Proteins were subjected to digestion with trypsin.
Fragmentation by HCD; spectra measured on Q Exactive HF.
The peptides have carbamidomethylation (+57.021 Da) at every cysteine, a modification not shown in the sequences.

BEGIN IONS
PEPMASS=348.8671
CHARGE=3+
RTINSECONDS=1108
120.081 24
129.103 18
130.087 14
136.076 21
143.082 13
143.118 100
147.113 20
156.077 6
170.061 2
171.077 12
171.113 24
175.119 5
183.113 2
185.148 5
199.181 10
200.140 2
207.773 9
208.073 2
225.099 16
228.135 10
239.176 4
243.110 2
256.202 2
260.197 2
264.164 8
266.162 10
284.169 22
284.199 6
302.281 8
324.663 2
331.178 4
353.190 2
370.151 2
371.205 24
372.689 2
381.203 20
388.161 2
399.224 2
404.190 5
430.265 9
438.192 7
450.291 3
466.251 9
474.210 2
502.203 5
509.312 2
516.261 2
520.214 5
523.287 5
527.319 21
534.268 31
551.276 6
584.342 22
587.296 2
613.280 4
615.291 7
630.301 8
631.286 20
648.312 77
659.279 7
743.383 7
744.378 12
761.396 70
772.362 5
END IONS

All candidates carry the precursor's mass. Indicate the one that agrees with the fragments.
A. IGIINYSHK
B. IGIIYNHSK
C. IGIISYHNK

A = IGIINYSHK.

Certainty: high
Labelled peaks:
y1	147.11
y2	284.17
y3	371.21
y4	534.27
y5	648.31
y5^2	324.66
y6	761.40
y6^2	381.20
y8^2	466.25
b2	171.11
b3	284.20
y1-H2O	129.10
y1-NH3	130.09
y2-H2O	266.16
y3-H2O	353.19
y4-H2O	516.26
y5-H2O	630.30
y5-NH3	631.29
y6-H2O	743.38
y6-NH3^2	372.69
a2	143.12
a3	256.20
internal IN-CO	200.14
internal SH	225.10
internal IN	228.14
internal YSH-H2O	370.15
internal YSH	388.16
internal NYSH	502.20
Y immonium	136.08